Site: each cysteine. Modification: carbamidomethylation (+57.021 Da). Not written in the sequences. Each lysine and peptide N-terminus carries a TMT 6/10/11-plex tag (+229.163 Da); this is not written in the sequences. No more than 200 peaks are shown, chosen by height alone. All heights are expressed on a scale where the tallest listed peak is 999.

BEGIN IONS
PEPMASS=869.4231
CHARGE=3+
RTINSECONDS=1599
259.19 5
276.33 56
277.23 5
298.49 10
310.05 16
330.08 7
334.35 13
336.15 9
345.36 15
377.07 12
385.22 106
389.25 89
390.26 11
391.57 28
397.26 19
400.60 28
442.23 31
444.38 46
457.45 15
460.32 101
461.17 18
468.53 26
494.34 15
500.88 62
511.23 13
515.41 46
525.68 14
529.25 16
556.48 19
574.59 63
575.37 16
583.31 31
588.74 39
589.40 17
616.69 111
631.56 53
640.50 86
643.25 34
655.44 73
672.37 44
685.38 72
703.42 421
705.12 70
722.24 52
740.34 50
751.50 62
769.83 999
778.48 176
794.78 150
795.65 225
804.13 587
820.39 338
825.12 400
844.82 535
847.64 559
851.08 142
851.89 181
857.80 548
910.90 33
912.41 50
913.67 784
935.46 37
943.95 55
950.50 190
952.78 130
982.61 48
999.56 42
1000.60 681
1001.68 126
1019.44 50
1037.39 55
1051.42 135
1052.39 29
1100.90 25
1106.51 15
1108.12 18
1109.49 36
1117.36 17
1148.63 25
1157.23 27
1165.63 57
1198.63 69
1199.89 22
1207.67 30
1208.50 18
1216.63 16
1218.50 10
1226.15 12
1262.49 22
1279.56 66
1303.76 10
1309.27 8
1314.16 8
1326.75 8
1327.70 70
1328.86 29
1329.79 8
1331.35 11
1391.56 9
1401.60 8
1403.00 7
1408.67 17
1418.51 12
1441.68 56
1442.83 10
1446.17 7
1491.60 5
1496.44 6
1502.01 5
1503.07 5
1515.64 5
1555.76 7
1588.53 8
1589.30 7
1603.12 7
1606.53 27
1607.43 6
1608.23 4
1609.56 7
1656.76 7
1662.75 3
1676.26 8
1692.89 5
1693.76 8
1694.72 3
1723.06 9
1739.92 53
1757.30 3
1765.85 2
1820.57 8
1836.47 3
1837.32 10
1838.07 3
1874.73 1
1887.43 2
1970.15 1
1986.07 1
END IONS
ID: DVATSPISPTENNTT[Phospho]PPDALTR 95%
Molecular formula: C104[13C]4H178N28[15N]O43P | Theoretical neutral mass: 2605.2475 Da | Mass error: -0.0 ppm | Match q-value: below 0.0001 | Protein: Serine/threonine-protein kinase PAK 1 (PAK1, Q13153) | Location: 216-237 | Species: Homo sapiens | Stretches of unproven order: D1-V2, T4-S5, P6-I7, P9-T10, P17-D18, T21-R22
Assignments:
y2	276.33
y7++	385.22
y3	389.25
y3 isotope	390.26
y4-H2O	442.23
b2	444.38
y4	460.32
y4 isotope	461.17
b3	515.41
y10++	583.31
y11++	640.50
y6	672.37
b5-H2O	685.38
b5	703.42
y12++	705.12
y7-H2O	751.50
b13++	778.48
y14-H2O++	794.78
y14-NH3++	795.65
y14++	804.13
y15++	847.64
b7	913.67
y8	950.50
y17++	952.78
b8-H2O	982.61
b8	1000.60
b8 isotope	1001.68
y9	1051.42
y9 isotope	1052.39
b19++	1109.49
y10-NH3	1148.63
b20-H2O++	1157.23
y10	1165.63
b10	1198.63
b21-H2O++	1207.67
y11	1279.56
b11	1327.70
b11 isotope	1328.86
b12	1441.68
b12 isotope	1442.83
b15-H3PO4	1739.92

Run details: The sample is from Homo sapiens. Conditions of this sample: strain: ALL-5 primary acute lymphoblastic leukemia cells; material: cells (G1 phase, elutriated); health: acute lymphoblastic leukemia; medium: Iscove's Modified Dulbecco's Medium with supplements; extract: phosphopeptide enriched (TiO2 and Fe-NTA). Enzyme: trypsin. Measurements were performed with Orbitrap Fusion Lumos as the instrument. Fragment m/z values are accurate only to about 0.5.